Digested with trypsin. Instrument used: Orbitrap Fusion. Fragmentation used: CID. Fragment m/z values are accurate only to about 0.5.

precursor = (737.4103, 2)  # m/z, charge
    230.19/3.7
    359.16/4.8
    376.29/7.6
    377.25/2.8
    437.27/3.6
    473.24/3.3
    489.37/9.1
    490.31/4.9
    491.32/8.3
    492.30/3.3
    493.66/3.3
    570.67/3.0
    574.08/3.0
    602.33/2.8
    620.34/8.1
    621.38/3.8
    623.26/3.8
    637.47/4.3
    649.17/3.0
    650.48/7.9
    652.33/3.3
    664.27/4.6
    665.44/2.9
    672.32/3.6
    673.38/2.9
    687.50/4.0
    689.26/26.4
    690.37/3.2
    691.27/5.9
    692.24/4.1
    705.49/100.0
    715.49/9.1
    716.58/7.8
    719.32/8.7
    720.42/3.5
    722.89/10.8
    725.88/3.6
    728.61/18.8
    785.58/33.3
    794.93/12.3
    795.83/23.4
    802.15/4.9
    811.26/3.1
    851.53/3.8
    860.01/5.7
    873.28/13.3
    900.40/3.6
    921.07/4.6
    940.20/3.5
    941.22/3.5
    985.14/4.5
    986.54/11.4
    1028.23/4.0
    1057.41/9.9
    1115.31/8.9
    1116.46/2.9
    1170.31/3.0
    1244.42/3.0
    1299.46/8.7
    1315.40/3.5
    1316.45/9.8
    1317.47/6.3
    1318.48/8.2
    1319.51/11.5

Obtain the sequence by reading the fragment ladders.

The precursor has m/z 737.4103 and charge 2+, which gives a neutral mass of 1472.806 Da.

y series read C-terminus first; origin at water plus a proton (19.018):
y? 785.58: +766.56 = a gap, not read here
y? 900.40: +114.82 = D
y? 1115.31: +214.91 = a gap that could be N + T, or Q + S
Gap between the last y ion and the whole peptide (MH+): 358.50 = E with the terminal +229.16

b series, N-terminal end first, starting from the mass of a proton (1.007):
b1 359.16: +358.15 = E with the terminal +229.16
b3 574.08: +214.92 = a gap that could be N + T, or Q + S
b4 689.26: +115.18 = D
b5 802.15: +112.89 = L/I
b6 873.28: +71.13 = A
b7 986.54: +113.26 = L/I
b8 1057.41: +70.87 = A
b10 1299.46: +242.05 = a gap that could be E + L/I, or N + Q
Last b ion to MH+ minus water: 156.34 = R

From these steps alone: [+229.1629]-E{214.92}DLALA{242.05}R. L stands for leucine or isoleucine, which have the same mass.

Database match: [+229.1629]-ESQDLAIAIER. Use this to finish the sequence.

214.92 = SQ (calculated 215.091)
242.05 = IE (calculated 242.127)
Calculated mass 1472.804 Da; observed 1472.806 Da.

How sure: high
Fragment assignments:
b1	359.16
b3	574.08
b4	689.26
b4 isotope	690.37
p-H2O^2	728.61
y7	785.58
b5	802.15
b6	873.28
y8	900.40
b7	986.54
b8	1057.41
y10	1115.31
y10 isotope	1116.46
b10	1299.46